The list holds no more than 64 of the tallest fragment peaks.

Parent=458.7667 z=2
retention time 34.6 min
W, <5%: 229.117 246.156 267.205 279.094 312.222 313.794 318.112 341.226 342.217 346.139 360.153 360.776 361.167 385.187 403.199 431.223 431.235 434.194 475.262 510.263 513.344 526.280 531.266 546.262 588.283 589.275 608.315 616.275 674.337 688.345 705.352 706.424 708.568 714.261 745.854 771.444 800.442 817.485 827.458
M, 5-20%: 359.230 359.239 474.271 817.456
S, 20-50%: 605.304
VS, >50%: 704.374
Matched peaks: 229.117 internal DL, 246.156 y2, 312.222 b3, 341.226 y3-18, 342.217 y3-17, 346.139 internal VMD, 359.239 y3, 474.271 y4, 588.283 y5-17, 605.304 y5, 704.374 y6, 800.442 y7-17, 817.456 y7
Shortlist: {"VIVMDLAR": "99%"}
Chemical formula: C40H73N11O11S
Monoisotopic mass: 915.5212 Da
Cleavages seen: 6 of 7
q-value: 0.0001
Measured neutral mass: 915.519 Da

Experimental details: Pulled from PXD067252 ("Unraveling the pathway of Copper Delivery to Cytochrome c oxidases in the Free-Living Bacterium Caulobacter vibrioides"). The sample was sourced from Caulobacter vibrioides NA1000. Sample details: strain: NA1000; material: whole cells. The sample was digested using trypsin. Acquired on timsTOF Pro.